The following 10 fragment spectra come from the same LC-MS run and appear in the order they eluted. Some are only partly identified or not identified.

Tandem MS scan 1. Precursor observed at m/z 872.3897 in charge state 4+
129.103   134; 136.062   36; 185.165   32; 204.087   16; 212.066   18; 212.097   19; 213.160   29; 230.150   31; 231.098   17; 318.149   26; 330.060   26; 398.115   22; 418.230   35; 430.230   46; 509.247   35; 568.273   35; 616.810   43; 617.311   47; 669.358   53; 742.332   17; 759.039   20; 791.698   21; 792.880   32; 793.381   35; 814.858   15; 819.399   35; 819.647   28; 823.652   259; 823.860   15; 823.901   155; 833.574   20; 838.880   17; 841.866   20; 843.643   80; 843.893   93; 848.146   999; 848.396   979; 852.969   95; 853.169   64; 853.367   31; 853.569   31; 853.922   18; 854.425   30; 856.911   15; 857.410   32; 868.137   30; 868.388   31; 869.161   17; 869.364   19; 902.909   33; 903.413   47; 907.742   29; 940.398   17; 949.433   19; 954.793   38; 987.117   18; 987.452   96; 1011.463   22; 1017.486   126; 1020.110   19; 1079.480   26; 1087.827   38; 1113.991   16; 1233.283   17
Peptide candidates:
- KTEAPAAPAAQETKS[Phospho]DGAPAS[Phospho]DSKPGSSEAAPSSK (speculative)
- KTEAPAAPAAQET[Phospho]KSDGAPAS[Phospho]DSKPGSSEAAPSSK (speculative)
The fragments leave the site open.
Explained peaks, assuming the first: 129.103: y1-H2O+, 230.150: b2+, 418.230: y4+, 430.230: b4+, 509.247: y11++, 616.810: y13++, 617.311: y13++ iso1, 669.358: b7+, 792.880: y17-H3PO4++, 793.381: y17-H3PO4++ iso1, 838.880: b16++, 841.866: y17++, 853.922: b18-H3PO4++, 854.425: b18-H3PO4++ iso1, 856.911: y19-H3PO4++, 868.137: parent-NH3++++, 868.388: y18-H2O++, 902.909: b18++, 903.413: y10-NH3+, 1017.486: y11+

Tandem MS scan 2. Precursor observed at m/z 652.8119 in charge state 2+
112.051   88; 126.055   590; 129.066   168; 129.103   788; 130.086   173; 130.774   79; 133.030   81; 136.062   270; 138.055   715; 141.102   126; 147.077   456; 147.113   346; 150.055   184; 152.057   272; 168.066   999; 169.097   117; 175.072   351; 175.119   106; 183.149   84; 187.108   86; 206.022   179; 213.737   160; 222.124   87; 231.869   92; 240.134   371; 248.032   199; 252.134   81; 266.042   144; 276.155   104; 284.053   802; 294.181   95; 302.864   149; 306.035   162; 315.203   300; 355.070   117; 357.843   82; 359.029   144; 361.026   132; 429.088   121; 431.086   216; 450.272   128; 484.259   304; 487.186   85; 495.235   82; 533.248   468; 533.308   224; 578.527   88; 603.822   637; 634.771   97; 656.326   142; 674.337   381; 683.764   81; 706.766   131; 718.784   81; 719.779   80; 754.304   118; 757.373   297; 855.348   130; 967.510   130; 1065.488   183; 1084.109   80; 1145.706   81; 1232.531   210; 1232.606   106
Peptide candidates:
- [Gln->pyro-Glu]-QKPIT[Phospho]PETAEK (firm)
Modified residues: cyclisation to pyroglutamate on the N-terminus and phosphorylation on T5; Share of listed intensity explained: 35%; Protein match: Cell division control protein 42 homolog (CDC42, P60953)
Explained peaks: 129.103: y1-H2O+, 130.086: y1-NH3+, 147.113: y1+, 222.124: b2-H2O+, 240.134: b2+, 276.155: y2+, 450.272: b4+, 484.259: y9-H3PO4++, 533.248: y9++, 533.308: b5-H3PO4+, 603.822: parent-H3PO4++, 656.326: y6-H2O+, 674.337: y6+, 757.373: y7-H3PO4+, 855.348: y7+, 967.510: y9-H3PO4+, 1065.488: y9+

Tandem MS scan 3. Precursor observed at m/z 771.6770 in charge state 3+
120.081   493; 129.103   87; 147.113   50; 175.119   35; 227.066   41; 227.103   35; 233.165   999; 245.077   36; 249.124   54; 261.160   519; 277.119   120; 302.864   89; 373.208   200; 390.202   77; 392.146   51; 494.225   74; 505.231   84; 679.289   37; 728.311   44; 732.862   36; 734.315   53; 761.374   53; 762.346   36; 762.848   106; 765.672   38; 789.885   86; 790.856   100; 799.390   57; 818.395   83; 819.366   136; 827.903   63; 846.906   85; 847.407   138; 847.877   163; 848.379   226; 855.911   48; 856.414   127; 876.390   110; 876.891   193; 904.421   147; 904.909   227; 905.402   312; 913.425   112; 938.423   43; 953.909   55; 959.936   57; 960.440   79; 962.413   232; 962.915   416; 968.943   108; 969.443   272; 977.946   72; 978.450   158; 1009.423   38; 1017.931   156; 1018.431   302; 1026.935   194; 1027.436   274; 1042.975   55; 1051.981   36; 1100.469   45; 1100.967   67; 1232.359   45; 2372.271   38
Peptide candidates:
- LFEDGGGGGGGSGGGGRPTLSS[Phospho]PEK (fair)
- LFEDGGGGGGGSGGGGRPTLS[Phospho]SPEK (speculative)
- LFEDGGGGGGGSGGGGRPT[Phospho]LSSPEK (speculative)
The fragments leave the site open.
Protein match: SLIT and NTRK-like protein 3 (SLITRK3, O94933)
Explained peaks, assuming the first: 120.081: Imm-F, 129.103: y1-H2O+, 147.113: y1+, 227.066: internal ED-H2O, 227.103: internal PE, 233.165: a2+, 245.077: internal ED, 249.124: internal FE-CO, 261.160: b2+, 277.119: internal FE, 373.208: y3+, 390.202: b3+, 392.146: internal FED, 505.231: b4+, 728.311: b18-NH3++, 762.346: y16++, 765.672: parent-H2O+++, 790.856: y17++, 819.366: y18++, 847.877: y19++, 848.379: y19++ iso1, 855.911: y21-H3PO4++, 876.390: y20++, 876.891: y20++ iso1, 913.425: y22-H3PO4++, 938.423: y8+, 953.909: y22-NH3++, 962.413: y22++, 962.915: y22++ iso1, 977.946: y23-H3PO4++, 978.450: y23-H3PO4++ iso1, 1017.931: y23-H2O++, 1018.431: y23-H2O++ iso1, 1026.935: y23++, 1027.436: y23++ iso1, 1100.469: y24++, 1100.967: y24++ iso1

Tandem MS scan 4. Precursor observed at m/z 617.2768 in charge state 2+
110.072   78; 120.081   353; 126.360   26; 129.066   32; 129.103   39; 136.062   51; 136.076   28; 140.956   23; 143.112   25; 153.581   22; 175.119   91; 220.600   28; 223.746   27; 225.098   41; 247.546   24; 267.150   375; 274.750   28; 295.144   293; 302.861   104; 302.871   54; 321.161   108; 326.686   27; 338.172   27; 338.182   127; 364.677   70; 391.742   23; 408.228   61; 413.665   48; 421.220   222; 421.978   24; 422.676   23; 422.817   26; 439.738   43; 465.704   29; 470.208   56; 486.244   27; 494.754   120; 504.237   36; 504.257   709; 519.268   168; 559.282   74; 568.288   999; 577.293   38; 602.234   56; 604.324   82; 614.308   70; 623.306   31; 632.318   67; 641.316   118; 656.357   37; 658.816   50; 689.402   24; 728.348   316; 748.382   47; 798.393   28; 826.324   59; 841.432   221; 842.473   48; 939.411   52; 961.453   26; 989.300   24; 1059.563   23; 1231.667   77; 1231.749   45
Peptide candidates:
- FFLSHPS[Phospho]YR (firm)
Modified residues: phosphorylation on S7; Share of listed intensity explained: 75%; Protein match: Dynamin-1 (DNM1, Q05193)
Explained peaks: 110.072: Imm-H, 120.081: Imm-F, 136.076: Imm-Y, 175.119: y1+, 225.098: internal SH, 267.150: a2+, 295.144: b2+, 338.182: y2+, 364.677: y6-H3PO4++, 408.228: b3+, 413.665: y6++, 421.220: y7-H3PO4++, 470.208: y7++, 494.754: y8-H3PO4++, 504.257: y4-H3PO4+, 568.288: parent-H3PO4++, 602.234: y4+, 604.324: a5+, 614.308: b5-H2O+, 632.318: b5+, 641.316: y5-H3PO4+, 728.348: y6-H3PO4+, 798.393: b7-H3PO4+, 826.324: y6+, 841.432: y7-H3PO4+, 939.411: y7+, 961.453: b8-H3PO4+

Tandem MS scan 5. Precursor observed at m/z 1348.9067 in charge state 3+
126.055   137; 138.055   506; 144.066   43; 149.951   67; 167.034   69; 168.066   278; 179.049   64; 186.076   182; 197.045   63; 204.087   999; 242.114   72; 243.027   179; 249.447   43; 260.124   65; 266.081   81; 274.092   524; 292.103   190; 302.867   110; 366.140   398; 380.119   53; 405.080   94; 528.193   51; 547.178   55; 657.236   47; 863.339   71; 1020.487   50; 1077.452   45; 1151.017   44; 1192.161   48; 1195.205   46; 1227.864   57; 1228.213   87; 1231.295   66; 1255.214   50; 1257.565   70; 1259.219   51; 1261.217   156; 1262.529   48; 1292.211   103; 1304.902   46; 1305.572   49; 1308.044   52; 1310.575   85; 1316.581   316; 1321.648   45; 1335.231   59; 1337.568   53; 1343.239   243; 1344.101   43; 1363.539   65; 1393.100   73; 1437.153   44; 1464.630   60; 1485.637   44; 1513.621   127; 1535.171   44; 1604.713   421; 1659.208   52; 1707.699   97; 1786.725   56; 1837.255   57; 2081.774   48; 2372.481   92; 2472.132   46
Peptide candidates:
- TASLTSASSVDGSRPQAC[Carbamidomethyl]THSESS[Phospho]EGLGQVNHTMEVSC[Carbamidomethyl] (speculative)
- TASLTSASSVDGSRPQAC[Carbamidomethyl]THS[Phospho]ESSEGLGQVNHTMEVSC[Carbamidomethyl] (speculative)
- TASLTSASSVDGS[Phospho]RPQAC[Carbamidomethyl]THSESSEGLGQVNHTMEVSC[Carbamidomethyl] (speculative)
- TASLTSASSVDGSRPQAC[Carbamidomethyl]THSES[Phospho]SEGLGQVNHTMEVSC[Carbamidomethyl] (speculative)
The fragments leave the site open.
Explained peaks, assuming the first: 179.049: y1+, 242.114: b3-H2O+, 260.124: b3+, 266.081: y2+, 863.339: y7+, 1020.487: b11+, 1151.017: b23-NH3++, 1262.529: y35+++, 1343.239: parent-NH3+++

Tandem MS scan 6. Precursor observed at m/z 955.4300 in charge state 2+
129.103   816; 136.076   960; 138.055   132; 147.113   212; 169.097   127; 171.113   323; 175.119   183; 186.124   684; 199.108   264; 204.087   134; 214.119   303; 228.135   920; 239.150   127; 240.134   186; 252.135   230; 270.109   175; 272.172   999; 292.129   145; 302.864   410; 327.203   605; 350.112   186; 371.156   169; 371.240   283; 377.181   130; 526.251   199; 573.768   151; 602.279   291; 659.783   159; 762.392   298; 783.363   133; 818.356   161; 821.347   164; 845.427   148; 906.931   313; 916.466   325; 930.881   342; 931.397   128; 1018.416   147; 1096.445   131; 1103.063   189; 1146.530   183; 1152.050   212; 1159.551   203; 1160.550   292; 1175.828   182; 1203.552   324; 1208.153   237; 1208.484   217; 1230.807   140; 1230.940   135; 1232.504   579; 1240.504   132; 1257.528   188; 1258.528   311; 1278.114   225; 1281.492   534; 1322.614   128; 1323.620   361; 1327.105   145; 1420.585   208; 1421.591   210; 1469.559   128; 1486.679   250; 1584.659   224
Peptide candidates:
- INVYYNEAT[Phospho]GGNYVPR (firm)
Modified residues: phosphorylation on T9; Share of listed intensity explained: 35%; Protein match: Tubulin beta-4A chain (TUBB4A, P04350)
Explained peaks: 136.076: Imm-Y, 175.119: y1+, 228.135: b2+, 272.172: y2+, 327.203: b3+, 371.240: y3+, 377.181: internal NVY, 762.392: y7+, 845.427: y8-H3PO4+, 916.466: y9-H3PO4+, 1159.551: y11-H3PO4+, 1160.550: y11-H3PO4+ iso1, 1240.504: y11-NH3+, 1257.528: y11+, 1322.614: y12-H3PO4+, 1420.585: y12+, 1421.591: y12+ iso1

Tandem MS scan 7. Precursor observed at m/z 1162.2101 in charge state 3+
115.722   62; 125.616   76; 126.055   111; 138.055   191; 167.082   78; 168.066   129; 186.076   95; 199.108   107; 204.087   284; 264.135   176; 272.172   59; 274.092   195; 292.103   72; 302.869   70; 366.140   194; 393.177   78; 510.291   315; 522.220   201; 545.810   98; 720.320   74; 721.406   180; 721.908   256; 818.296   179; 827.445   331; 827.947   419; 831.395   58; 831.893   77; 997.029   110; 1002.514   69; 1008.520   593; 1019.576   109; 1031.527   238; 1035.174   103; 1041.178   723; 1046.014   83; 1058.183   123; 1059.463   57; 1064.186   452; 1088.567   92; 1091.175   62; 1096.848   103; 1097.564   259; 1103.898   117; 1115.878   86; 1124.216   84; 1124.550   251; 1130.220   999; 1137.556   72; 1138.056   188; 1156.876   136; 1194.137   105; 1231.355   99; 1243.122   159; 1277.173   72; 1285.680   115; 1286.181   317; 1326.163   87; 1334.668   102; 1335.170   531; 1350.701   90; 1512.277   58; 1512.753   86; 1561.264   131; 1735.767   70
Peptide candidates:
- TPS[Phospho]PPEEPS[Phospho]PLPSPTASPNHTLAPASPAPARPR (speculative)
- TPS[Phospho]PPEEPSPLPS[Phospho]PTASPNHTLAPASPAPARPR (speculative)
- TPS[Phospho]PPEEPSPLPSPTAS[Phospho]PNHTLAPASPAPARPR (speculative)
The fragments leave the site open.
Explained peaks, assuming the first: 199.108: b2+, 272.172: y2+, 510.291: y10++, 545.810: y11++, 720.320: b7-H3PO4+, 721.406: y14++, 721.908: y14++ iso1, 818.296: b7+, 1019.576: y10+, 1088.567: y22-NH3++

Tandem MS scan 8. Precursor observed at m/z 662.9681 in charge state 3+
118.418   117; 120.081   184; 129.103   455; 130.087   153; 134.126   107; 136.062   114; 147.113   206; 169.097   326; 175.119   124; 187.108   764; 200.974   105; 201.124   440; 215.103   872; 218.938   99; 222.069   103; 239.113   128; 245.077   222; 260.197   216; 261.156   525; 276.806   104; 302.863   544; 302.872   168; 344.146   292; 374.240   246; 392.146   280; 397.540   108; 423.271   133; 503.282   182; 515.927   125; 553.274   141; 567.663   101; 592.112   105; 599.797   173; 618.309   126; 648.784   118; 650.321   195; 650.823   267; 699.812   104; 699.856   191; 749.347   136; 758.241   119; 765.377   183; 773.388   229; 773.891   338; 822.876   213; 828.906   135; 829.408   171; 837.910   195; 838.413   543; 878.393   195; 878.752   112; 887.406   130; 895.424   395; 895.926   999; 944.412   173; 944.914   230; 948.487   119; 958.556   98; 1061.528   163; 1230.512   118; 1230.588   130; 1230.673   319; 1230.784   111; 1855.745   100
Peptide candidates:
- VDEFVTHNLS[Phospho]FDEINK (firm)
Modified residues: phosphorylation on S10; Share of listed intensity explained: 50%; Protein match: Alcohol dehydrogenase class-3 (ADH5, P11766)
Explained peaks: 120.081: Imm-F, 129.103: y1-H2O+, 130.087: y1-NH3+, 147.113: y1+, 187.108: a2+, 215.103: b2+, 261.156: y2+, 344.146: b3+, 374.240: y3+, 392.146: internal DEF, 503.282: y4+, 599.797: y10-H3PO4++, 618.309: y5+, 648.784: y10++, 650.321: y11-H3PO4++, 650.823: y11-H3PO4++ iso1, 699.856: y12-H3PO4++, 765.377: y6+, 773.388: y13-H3PO4++, 773.891: y13-H3PO4++ iso1, 837.910: y14-H3PO4++, 878.393: y14-NH3++, 895.424: y15-H3PO4++, 944.412: y15++, 944.914: y15++ iso1, 1061.528: y9-H3PO4+

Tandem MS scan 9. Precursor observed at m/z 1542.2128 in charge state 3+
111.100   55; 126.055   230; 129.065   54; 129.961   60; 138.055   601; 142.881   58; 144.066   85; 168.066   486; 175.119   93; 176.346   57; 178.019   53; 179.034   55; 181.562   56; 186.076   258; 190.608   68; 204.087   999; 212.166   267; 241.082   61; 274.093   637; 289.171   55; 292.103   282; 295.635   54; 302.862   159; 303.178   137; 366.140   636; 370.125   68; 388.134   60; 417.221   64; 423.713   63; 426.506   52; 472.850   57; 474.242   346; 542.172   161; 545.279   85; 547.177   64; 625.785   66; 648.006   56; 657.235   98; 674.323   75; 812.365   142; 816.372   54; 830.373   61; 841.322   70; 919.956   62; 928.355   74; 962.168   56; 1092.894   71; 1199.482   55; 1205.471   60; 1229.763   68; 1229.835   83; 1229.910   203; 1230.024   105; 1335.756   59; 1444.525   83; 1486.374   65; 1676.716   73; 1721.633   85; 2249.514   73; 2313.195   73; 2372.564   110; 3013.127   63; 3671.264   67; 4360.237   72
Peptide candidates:
- SFGPGNEEEEEEEEEYEEEEEEDYDEEEEESS[Phospho]EAGNQR (good)
Modified residues: phosphorylation on S32; Share of listed intensity explained: 14%; Protein match: [F-actin]-monooxygenase MICAL3 (MICAL3, Q7RTP6)
Explained peaks: 175.119: y1+, 303.178: y2+, 417.221: y3+, 474.242: y4+, 545.279: y5+, 674.323: y6+, 830.373: y8-H3PO4+, 841.322: y7+, 928.355: y8+, 1205.471: b11+, 1444.525: y12+, 1721.633: b15+

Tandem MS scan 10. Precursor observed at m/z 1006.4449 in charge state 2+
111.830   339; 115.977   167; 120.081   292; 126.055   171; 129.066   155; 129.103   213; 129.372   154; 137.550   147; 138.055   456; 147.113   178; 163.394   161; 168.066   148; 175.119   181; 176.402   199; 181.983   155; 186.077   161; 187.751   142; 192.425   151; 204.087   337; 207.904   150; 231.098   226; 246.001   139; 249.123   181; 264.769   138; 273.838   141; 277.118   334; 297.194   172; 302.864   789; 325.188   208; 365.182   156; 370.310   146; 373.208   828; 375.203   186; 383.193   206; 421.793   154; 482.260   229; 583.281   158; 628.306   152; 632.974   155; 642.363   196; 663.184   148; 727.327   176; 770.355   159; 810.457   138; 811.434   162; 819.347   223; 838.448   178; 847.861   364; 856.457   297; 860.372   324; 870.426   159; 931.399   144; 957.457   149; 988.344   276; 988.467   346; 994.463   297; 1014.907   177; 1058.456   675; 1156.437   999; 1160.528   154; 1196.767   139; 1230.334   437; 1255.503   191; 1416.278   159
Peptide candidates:
- GFIGPGIDVPAPDM[Oxidation]S[Phospho]TGER (tentative)
- GFIGPGIDVPAPDM[Oxidation]ST[Phospho]GER (speculative)
The fragments leave the site open.
Protein match: Glutamate dehydrogenase 1, mitochondrial (GLUD1, P00367)
Explained peaks, assuming the first: 120.081: Imm-F, 175.119: y1+, 325.188: internal IGPG, 375.203: b4+, 383.193: internal PGID, 482.260: internal PGIDV, 642.363: b7+, 770.355: y15-H3PO4++, 819.347: y15++, 838.448: b9-H2O+, 847.861: y16++, 856.457: b9+, 957.457: parent-H3PO4++, 988.344: y8+, 1058.456: y10-H3PO4+, 1156.437: y10+, 1255.503: y11+

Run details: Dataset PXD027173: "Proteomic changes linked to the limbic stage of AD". The biological material was derived from Homo sapiens. Conditions of this sample: material: brain tissue, entorhinal cortex; clinical group: Alzheimer's disease (Braak stage III-IV); extract: Fe(III)-IMAC phosphopeptide enrichment. Proteolysis: trypsin. MS2 spectra: HCD, acquired on Q Exactive HF.